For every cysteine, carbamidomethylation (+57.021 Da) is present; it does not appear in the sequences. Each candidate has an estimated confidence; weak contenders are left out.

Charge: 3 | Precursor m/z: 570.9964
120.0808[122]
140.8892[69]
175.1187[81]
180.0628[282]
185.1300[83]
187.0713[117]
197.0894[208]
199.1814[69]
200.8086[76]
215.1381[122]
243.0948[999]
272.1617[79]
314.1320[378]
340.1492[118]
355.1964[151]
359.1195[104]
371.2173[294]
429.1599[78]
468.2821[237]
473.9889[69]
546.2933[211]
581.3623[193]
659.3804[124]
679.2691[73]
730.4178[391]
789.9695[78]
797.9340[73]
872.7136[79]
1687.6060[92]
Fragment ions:
730.42: y7
546.29: y5
659.38: y6
359.12: b3
175.12: y1
Interpretation: EDNVLAIILALQTAAR (prob. 0.90)
Calculated mass: 1709.9676 Da | Precursor error: -0.1 ppm | Explained intensity: 18% | Bonds covered: 5 of 15 | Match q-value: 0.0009

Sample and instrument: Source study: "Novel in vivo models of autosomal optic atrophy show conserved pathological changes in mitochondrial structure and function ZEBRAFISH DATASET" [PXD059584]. Source species: Danio rerio. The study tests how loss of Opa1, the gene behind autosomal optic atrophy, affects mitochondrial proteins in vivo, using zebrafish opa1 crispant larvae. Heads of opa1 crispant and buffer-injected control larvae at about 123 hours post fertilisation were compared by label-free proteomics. Experimental condition: material: larval heads. The digesting enzyme was trypsin. Recorded on Q Exactive. Note that fragments of known charge are reported as if singly charged.